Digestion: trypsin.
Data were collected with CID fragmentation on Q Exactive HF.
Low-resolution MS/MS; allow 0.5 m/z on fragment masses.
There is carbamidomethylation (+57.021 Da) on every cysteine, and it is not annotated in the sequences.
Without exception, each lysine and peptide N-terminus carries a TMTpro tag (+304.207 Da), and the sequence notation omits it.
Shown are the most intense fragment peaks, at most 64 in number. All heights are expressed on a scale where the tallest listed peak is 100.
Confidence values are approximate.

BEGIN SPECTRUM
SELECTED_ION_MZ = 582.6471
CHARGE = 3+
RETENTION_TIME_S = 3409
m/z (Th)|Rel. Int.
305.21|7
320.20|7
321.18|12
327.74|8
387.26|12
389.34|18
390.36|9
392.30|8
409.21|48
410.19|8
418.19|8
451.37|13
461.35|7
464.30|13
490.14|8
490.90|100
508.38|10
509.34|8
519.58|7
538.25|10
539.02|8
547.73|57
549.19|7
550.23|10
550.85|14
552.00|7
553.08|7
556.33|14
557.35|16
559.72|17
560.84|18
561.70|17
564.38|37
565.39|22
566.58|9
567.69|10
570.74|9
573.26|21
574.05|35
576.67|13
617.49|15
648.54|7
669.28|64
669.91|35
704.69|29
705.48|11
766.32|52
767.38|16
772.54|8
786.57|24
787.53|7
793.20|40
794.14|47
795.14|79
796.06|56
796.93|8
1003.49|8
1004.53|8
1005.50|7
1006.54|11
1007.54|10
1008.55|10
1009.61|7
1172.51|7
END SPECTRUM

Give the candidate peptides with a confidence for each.
LRPPPDNQDAYR, 0.99

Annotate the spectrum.
y3 = 409.21, y6 = 766.32, y9++ = 538.25, y10 = 1172.51, b1 = 418.19, b6++ = 490.90, b7++ = 547.73, b9++ = 669.28, b10++ = 704.69, b11++ = 786.57, y2-H2O = 320.20, y2-NH3 = 321.18, y3-NH3 = 392.30, b2-H2O = 556.33, b2-NH3 = 557.35, prec-H2O+++ = 576.67, y3 M+1 = 410.19, y6 M+1 = 767.38

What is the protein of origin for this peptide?
Transcription initiation factor TFIID subunit 6 (TAF6, P49848), residues 438 to 449.

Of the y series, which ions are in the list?
y3, y6, y9 and y10.